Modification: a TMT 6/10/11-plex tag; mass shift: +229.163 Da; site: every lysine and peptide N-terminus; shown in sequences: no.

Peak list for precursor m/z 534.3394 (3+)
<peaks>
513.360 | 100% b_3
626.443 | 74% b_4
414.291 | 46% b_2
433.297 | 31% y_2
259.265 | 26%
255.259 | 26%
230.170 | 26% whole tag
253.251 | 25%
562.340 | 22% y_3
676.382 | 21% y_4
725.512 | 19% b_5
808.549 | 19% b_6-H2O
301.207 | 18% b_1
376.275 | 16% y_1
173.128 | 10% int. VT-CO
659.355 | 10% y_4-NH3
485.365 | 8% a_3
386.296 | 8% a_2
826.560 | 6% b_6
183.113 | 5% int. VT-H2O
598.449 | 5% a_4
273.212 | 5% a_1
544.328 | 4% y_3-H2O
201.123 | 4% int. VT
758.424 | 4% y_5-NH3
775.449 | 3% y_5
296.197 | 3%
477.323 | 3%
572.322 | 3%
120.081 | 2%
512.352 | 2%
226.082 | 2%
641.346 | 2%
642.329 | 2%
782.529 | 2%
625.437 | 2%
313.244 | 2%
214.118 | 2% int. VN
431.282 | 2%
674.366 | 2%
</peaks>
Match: AIVIVTVNEGK (confidence 99%)
Modifications: only the fixed ones; Intensity explained: 81%; Precursor neutral mass: 1599.996 Da; Order taken from the database: none

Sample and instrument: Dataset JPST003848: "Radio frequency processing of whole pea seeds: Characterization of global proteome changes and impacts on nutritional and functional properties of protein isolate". This sample is of Lathyrus oleraceus subsp. oleraceus origin. Conditions of this sample: material: seed protein isolate. The sample was digested using trypsin. The experiment used Q Exactive as its mass spectrometer.